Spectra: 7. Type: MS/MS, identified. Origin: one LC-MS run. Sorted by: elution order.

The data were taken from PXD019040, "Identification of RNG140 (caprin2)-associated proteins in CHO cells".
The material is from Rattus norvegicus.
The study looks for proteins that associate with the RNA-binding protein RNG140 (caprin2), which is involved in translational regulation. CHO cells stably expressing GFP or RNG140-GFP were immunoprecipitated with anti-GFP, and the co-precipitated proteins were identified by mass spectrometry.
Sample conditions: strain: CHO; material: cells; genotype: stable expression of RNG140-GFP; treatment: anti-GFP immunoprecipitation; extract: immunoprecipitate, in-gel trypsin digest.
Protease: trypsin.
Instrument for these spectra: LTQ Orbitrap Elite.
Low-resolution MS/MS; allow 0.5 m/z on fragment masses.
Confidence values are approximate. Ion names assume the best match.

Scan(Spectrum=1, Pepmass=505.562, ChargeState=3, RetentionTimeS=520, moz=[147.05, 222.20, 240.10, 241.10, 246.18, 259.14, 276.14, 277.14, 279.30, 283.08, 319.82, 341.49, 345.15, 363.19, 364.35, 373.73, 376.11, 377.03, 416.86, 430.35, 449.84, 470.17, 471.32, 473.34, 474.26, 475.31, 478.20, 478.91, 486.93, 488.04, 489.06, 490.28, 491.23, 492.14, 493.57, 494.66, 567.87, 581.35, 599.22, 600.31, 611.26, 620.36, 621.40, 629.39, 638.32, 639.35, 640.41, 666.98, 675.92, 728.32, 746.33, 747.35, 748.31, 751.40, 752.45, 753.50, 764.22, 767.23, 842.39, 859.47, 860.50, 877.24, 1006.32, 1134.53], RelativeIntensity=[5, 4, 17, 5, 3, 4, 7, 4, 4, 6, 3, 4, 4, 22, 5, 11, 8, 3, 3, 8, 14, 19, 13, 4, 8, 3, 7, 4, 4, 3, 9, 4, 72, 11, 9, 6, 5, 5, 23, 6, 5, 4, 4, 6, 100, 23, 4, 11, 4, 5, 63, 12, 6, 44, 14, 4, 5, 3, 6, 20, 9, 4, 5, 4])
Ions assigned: y1 = 147.05 | y2 = 276.14 | y3 = 363.19 | y4 = 491.23 | y4(2+) = 246.18 | y5 = 638.32 | y6 = 751.40 | y6(2+) = 376.11 | y7(2+) = 449.84 | y10(2+) = 629.39 | b6 = 764.22 | y2-NH3 = 259.14 | y3-H2O = 345.15 | y4-NH3 = 474.26 | b2-H2O = 240.10 | b4-H2O = 470.17 | b5-H2O = 599.22 | b6-H2O = 746.33 | b6-H2O(2+) = 373.73 | b7-H2O = 859.47 | b9-H2O = 1134.53 | y3 iso1 = 364.35 | y4-NH3 iso1 = 475.31 | y4 iso1 = 492.14 | y5 iso1 = 639.35 | b6-H2O iso1 = 747.35 | y6 iso1 = 752.45 | b7-H2O iso1 = 860.50
Top hit: EKTEEM(+15.99)LM(+15.99)QSEK - 99%
Molecular formula: C60H103N15O26S2
Calculated monoisotopic mass: 1513.6640 Da
Backbone bonds with an ion: 8 of 11
Source protein: Caprin family member 2 (Caprin2, A0ABK0M449)
Position in protein: 334-345

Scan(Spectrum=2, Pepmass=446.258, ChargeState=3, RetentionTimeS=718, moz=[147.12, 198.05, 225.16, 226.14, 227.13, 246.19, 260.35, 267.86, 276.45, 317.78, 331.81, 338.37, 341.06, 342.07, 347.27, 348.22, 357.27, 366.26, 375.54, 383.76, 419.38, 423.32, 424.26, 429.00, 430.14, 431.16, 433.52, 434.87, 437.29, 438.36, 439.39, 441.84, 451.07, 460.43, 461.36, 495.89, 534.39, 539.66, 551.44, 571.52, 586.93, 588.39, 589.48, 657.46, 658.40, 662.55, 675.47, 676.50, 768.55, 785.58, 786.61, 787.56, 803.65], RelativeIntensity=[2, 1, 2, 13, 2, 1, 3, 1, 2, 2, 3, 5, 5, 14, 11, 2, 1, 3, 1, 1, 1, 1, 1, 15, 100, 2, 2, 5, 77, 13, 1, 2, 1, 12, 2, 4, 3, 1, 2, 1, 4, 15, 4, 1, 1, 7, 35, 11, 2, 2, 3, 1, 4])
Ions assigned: y2 = 260.35 | y3 = 347.27 | y4 = 460.43 | y5 = 588.39 | y6 = 675.47 | y7 = 803.65 | b4 = 437.29 | b5 = 534.39 | b6 = 662.55 | b6(2+) = 331.81 | b9(2+) = 495.89 | y7-H2O = 785.58 | y7-NH3 = 786.61 | b7-H2O(2+) = 366.26 | b8-H2O(2+) = 430.14 | b11-H2O(2+) = 586.93 | b4 iso1 = 438.36 | y4 iso1 = 461.36 | y5 iso1 = 589.48 | y6 iso1 = 676.50 | y7-NH3 iso1 = 787.56
Top hit: HSLVPQSQISLK - 99%
Molecular formula: C59H101N17O18
Calculated monoisotopic mass: 1335.7510 Da
Backbone bonds with an ion: 7 of 11
Source protein: Caprin family member 2 (Caprin2, A0ABK0M449)
Position in protein: 555-566

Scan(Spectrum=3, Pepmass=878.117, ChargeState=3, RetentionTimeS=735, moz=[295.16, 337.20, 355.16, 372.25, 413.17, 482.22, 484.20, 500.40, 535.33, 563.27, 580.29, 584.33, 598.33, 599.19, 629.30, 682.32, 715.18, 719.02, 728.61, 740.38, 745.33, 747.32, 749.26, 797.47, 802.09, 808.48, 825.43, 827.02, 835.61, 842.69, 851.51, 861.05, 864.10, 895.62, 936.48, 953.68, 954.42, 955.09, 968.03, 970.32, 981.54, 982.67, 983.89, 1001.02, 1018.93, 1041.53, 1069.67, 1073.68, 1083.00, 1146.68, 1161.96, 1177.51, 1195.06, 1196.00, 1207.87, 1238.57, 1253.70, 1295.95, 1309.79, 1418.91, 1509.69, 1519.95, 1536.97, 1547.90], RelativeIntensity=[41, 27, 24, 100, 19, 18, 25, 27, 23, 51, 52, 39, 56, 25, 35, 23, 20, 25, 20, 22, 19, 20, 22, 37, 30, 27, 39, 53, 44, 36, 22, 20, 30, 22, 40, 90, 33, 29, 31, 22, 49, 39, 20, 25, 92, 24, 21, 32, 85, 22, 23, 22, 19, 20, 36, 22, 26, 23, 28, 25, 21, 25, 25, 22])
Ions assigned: y3 = 372.25 | y4 = 500.40 | y8 = 981.54 | y12(2+) = 719.02 | y16(2+) = 953.68 | y18(2+) = 1083.00 | y19(2+) = 1146.68 | y20(2+) = 1195.06 | y20(3+) = 797.47 | y21(2+) = 1238.57 | b6 = 598.33 | b17(2+) = 968.03 | y4-H2O = 482.22 | b6-H2O = 580.29 | b6 iso1 = 599.19 | y8 iso1 = 982.67
Top hit: VGSPQEEQNVQETPKPWVVQPQK - 99%
Molecular formula: C116H182N32O38
Calculated monoisotopic mass: 2631.3293 Da
Backbone bonds with an ion: 11 of 22
Source protein: Caprin family member 2 (Caprin2, A0ABK0M449)
Position in protein: 479-501

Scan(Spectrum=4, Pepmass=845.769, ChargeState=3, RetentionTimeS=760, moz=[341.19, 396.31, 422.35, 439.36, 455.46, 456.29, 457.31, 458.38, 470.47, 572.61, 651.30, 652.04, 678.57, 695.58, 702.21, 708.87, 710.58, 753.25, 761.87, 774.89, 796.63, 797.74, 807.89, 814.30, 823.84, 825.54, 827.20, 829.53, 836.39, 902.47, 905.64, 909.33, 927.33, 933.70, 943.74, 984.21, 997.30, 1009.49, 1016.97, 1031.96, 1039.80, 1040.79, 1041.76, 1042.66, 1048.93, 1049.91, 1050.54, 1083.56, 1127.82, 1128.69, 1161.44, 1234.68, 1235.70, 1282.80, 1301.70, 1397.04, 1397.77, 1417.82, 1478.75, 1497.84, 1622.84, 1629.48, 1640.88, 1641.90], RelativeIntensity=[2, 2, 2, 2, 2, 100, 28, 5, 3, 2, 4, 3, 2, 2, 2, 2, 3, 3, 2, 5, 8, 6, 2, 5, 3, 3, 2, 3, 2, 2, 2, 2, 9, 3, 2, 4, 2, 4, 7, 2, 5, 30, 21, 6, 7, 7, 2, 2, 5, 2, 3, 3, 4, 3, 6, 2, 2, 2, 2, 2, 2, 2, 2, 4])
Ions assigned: y4 = 456.29 | y7 = 796.63 | y8 = 943.74 | y10 = 1127.82 | y12 = 1301.70 | y15(2+) = 814.30 | y19(2+) = 1048.93 | y21(2+) = 1161.44 | b11 = 1234.68 | y4-NH3 = 439.36 | y9 or b19(2+) = 1040.79 | y4 iso1 = 457.31 | y10 iso1 = 1128.69
Top hit: DVPKPM(+15.99)PQPIDSSSPFPKDPALR - 90%
Molecular formula: C113H179N29O35S
Calculated monoisotopic mass: 2534.2839 Da
Backbone bonds with an ion: 8 of 22
Source protein: Caprin family member 2 (Caprin2, A0ABK0M449)
Position in protein: 592-614

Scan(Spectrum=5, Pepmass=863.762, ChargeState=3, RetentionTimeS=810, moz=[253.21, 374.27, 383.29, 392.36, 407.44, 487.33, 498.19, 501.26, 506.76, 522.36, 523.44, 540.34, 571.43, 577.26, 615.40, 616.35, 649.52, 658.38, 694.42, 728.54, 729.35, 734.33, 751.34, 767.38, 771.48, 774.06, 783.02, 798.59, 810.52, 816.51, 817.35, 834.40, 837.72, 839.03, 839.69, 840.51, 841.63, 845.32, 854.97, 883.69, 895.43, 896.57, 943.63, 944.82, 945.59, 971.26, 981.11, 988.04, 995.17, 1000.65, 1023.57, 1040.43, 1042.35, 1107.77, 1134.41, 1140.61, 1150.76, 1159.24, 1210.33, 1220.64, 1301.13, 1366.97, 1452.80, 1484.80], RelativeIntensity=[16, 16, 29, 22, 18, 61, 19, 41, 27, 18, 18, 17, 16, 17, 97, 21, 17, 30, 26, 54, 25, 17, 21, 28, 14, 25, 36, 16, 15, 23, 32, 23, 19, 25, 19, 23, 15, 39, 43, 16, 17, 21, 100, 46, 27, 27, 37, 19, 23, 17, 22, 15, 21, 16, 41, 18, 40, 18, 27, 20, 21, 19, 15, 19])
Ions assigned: y3 = 374.27 | y4 = 487.33 | y5 = 615.40 | y6 = 728.54 | y8 = 943.63 | b7(2+) = 392.36 | b8 = 896.57 | b19(2+) = 988.04 | b12-H2O = 1220.64 | y5 iso1 = 616.35 | y6 iso1 = 729.35 | y8 iso1 = 944.82
Top hit: GFDSYRGLPSASSGTYSQLQLQAR - 90%
Molecular formula: C112H173N33O38
Calculated monoisotopic mass: 2588.2619 Da
Backbone bonds with an ion: 7 of 23
Source protein: Caprin family member 2 (Caprin2, A0ABK0M449)
Position in protein: 876-899

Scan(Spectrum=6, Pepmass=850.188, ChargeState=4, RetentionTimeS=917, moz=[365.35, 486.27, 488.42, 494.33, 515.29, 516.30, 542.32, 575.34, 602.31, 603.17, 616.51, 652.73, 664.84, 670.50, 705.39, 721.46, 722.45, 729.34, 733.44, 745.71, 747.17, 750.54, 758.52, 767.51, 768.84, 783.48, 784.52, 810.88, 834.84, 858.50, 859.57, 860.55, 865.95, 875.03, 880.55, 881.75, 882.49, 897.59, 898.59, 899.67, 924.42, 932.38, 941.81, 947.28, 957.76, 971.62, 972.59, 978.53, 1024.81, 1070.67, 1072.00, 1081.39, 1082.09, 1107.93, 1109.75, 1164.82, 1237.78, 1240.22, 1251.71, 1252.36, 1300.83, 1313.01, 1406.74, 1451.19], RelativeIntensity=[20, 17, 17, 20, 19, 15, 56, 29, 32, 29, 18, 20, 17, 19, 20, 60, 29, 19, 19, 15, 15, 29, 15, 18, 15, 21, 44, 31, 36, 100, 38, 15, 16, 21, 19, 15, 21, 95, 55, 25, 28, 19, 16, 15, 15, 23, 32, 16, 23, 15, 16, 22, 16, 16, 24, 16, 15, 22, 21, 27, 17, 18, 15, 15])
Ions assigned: y3 = 365.35 | y4 = 494.33 | y6 = 721.46 | y7 = 858.50 | y8 = 971.62 | y9 = 1070.67 | y14(2+) = 875.03 | y15(2+) = 924.42 | y17(2+) = 1024.81 | y18(2+) = 1081.39 | y21(3+) = 834.84 | b5 = 542.32 | b6 = 670.50 | b7 = 783.48 | b8 = 897.59 | b10 = 1109.75 | b11 = 1237.78 | b20(2+) = 1164.82 | b8-NH3 = 880.55 | y6 iso1 = 722.45 | y7 iso1 = 859.57 | b8 iso1 = 898.59
Top hit: LKNGEQLNPDQLEAVEKYEEVLHNLEFAK - 99%
Molecular formula: C151H237N39O50
Calculated monoisotopic mass: 3396.7201 Da
Backbone bonds with an ion: 15 of 28
Source protein: Caprin family member 2 (Caprin2, A0ABK0M449)
Position in protein: 159-187

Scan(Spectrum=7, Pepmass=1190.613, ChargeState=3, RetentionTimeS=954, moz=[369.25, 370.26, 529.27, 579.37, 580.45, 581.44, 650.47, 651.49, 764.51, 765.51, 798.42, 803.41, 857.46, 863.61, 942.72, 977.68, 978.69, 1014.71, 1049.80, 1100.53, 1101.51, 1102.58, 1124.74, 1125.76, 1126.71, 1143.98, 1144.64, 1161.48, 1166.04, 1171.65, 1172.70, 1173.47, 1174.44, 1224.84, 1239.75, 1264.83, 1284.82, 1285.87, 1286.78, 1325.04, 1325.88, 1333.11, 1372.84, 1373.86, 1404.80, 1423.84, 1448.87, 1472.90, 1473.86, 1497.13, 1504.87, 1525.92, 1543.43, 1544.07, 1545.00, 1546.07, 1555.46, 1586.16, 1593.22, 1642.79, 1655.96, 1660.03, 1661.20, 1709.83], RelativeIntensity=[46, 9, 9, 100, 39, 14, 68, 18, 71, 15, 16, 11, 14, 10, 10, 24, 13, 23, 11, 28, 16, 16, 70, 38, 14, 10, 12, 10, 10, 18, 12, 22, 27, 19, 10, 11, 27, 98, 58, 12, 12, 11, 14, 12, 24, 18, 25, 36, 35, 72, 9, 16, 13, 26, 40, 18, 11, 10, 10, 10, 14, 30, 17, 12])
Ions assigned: y3 = 369.25 | y5 = 579.37 | y6 = 650.47 | y7 = 764.51 | y8 = 863.61 | y9 = 977.68 | y10 = 1124.74 | y12 = 1325.04 | y19(2+) = 1049.80 | y21(2+) = 1143.98 | b8 = 798.42 | b10 = 942.72 | b13 = 1171.65 | b14 = 1284.82 | b16 = 1472.90 | b24(2+) = 1174.44 | b31(2+) = 1545.00 | b17-H2O = 1525.92 | b12 or y20(2+) = 1100.53 | y3 iso1 = 370.26 | y5 iso1 = 580.45 | y6 iso1 = 651.49 | y7 iso1 = 765.51 | y9 iso1 = 978.69 | y10 iso1 = 1125.76 | b13 iso1 = 1172.70 | y12 iso1 = 1325.88 | b16 iso1 = 1473.86
Top hit: GFQLPPASGSSAAISTAPFQAMQTVFNVNAPLPPR - 90%
Molecular formula: C161H249N43O47S
Calculated monoisotopic mass: 3568.8137 Da
Backbone bonds with an ion: 15 of 34
Source protein: Caprin family member 2 (Caprin2, A0ABK0M449)
Position in protein: 734-768